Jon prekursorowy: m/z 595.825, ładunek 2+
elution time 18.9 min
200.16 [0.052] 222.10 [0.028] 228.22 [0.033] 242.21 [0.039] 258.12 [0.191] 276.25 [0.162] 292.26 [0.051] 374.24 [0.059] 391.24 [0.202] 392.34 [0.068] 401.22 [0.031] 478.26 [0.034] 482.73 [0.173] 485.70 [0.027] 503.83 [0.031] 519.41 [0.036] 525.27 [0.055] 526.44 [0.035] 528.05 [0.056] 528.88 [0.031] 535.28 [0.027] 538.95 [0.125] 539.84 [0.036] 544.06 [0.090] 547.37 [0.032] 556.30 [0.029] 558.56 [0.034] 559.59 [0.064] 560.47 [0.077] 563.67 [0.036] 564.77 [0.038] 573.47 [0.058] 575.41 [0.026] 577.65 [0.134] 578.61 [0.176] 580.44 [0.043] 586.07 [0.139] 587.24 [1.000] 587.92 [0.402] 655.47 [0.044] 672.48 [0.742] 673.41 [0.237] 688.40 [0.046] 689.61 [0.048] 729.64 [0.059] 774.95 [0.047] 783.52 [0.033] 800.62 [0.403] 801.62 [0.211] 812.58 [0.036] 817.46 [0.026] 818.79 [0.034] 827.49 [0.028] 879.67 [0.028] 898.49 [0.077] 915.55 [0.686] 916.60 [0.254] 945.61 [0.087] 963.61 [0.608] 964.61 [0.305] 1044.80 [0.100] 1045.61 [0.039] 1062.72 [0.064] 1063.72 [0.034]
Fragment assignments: 672.48 (y6), 800.62 (y7), 391.24 (b3), 519.41 (b4), 689.61 (b6), 1044.80 (b9), 655.47 (y6-NH3), 783.52 (y7-NH3), 374.24 (b3-NH3), 587.24 (p-H2O^2), 392.34 (b3 M+1), 673.41 (y6 M+1), 1045.61 (b9 M+1)
Ranked matches:
1. YNLKLGEEPK - 60%
2. none of these - 40%

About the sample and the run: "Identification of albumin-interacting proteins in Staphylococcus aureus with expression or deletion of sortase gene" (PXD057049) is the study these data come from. Organism: Staphylococcus aureus. The sample: genotype: srtA deletion; treatment: albumin bait; extract: albumin pull-down. Protein cleavage by trypsin. Spectra from LTQ Orbitrap Elite, fragmentation method CID. Fragment masses are of low resolution, good to about 0.5 m/z.